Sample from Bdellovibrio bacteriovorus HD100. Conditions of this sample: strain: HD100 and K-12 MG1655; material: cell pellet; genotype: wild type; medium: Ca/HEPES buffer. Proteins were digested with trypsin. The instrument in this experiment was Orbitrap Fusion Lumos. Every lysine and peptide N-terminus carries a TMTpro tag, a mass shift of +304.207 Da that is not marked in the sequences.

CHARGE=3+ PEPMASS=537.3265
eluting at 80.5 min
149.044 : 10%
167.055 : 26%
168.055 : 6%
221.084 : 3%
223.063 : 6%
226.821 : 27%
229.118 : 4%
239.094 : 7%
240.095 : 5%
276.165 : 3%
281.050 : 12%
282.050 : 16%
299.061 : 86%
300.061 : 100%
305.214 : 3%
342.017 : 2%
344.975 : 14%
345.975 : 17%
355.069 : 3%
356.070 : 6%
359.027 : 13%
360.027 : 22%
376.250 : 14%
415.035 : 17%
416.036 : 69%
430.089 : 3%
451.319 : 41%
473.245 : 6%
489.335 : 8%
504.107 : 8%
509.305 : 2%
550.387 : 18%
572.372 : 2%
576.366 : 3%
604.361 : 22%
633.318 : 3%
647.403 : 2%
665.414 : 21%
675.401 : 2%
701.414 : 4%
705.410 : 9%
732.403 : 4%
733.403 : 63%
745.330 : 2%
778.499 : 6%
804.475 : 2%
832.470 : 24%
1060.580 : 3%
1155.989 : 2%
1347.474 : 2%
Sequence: ALDEVLDVK (0.99)
Modifications: only the fixed ones
Theoretical neutral mass: 1608.9584 Da
Share of listed intensity explained: 32%
Backbone bonds with an ion: 8 of 8
Protein's organism: Bdellovibrio bacteriovorus
Stretches of unproven order: none
Fragment assignments: 305.214 -> cleaved tag | 376.250 -> b1 | 451.319 -> y1 | 489.335 -> b2 | 550.387 -> y2 | 576.366 -> a3 | 604.361 -> b3 | 647.403 -> y3-H2O | 665.414 -> y3 | 705.410 -> a4 | 733.403 -> b4 | 778.499 -> y4 | 804.475 -> a5 | 832.470 -> b5 | 1060.580 -> b7